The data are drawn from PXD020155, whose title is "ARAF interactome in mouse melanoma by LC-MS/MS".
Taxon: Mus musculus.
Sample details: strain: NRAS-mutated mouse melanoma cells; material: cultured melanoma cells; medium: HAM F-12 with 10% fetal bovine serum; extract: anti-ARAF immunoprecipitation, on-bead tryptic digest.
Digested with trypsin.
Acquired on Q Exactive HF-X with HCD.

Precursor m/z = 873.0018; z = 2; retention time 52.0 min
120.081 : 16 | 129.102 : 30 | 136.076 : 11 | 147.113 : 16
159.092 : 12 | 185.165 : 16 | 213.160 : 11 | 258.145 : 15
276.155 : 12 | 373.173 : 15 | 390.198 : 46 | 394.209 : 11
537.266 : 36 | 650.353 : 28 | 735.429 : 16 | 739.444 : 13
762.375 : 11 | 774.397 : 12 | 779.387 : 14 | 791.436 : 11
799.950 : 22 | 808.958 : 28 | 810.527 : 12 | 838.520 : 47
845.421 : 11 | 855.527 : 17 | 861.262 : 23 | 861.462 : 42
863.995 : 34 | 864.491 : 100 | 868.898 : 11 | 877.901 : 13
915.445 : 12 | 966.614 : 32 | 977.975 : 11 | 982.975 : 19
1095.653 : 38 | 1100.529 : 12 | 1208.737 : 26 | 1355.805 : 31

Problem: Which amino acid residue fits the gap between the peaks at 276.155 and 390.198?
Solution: Observed difference: 114.043. Matching residue: asparagine (N). Residue mass: 114.043.

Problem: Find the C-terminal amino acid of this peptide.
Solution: Residue: lysine (K).

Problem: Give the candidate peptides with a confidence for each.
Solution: VILREQVKELFNEK, probability 99%

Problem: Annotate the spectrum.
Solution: 147.113 (y1) | 276.155 (y2) | 390.198 (y3) | 537.266 (y4) | 650.353 (y5) | 779.387 (y6) | 213.160 (b2) | 739.444 (b6) | 838.520 (b7) | 966.614 (b8) | 1095.653 (b9) | 1208.737 (b10) | 1355.805 (b11) | 735.429 (b12^2) | 799.950 (b13^2) | 129.102 (y1-H2O) | 258.145 (y2-H2O) | 373.173 (y3-NH3) | 762.375 (y6-NH3) | 791.436 (b13-NH3^2) | 185.165 (a2) | 863.995 (precursor-H2O^2) | 864.491 (precursor-NH3^2) | 120.081 (immonium F)

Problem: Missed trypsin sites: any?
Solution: 2 in total, after R4 and K8.